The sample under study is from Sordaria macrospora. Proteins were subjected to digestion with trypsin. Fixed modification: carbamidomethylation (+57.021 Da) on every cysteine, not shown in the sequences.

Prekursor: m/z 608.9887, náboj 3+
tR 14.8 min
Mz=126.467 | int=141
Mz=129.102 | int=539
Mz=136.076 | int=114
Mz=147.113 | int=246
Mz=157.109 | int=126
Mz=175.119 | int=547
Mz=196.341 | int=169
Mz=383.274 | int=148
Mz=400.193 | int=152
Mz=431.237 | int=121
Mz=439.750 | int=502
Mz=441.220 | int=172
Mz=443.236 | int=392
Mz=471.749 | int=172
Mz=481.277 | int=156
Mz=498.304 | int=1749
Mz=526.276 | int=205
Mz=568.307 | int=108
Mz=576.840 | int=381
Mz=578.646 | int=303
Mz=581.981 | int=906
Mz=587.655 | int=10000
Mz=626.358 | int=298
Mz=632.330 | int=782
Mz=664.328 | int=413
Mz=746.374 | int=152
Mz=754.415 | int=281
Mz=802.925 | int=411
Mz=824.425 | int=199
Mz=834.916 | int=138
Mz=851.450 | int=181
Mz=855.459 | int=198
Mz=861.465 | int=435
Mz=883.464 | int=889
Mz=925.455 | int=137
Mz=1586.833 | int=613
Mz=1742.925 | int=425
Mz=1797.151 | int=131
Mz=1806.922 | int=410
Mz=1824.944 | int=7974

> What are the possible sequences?
RILDQQEPVRM(+15.99)PGNR 0.99

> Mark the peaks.
y1-H2O 157.109, y1 175.119, b3 383.274, y8-CH4SO++ 439.750, y4 443.236, y8++ 471.749, b4-NH3 481.277, b4 498.304, parent-CH4SO+++ 587.655, b5 626.358, y11-CH4SO++ 632.330, y11++ 664.328, y6 746.374, b6 754.415, y14-CH4SO++ 802.925, y14++ 834.916, b7 883.464, y8-NH3 925.455, b14-CH4SO 1586.833, parent 1824.944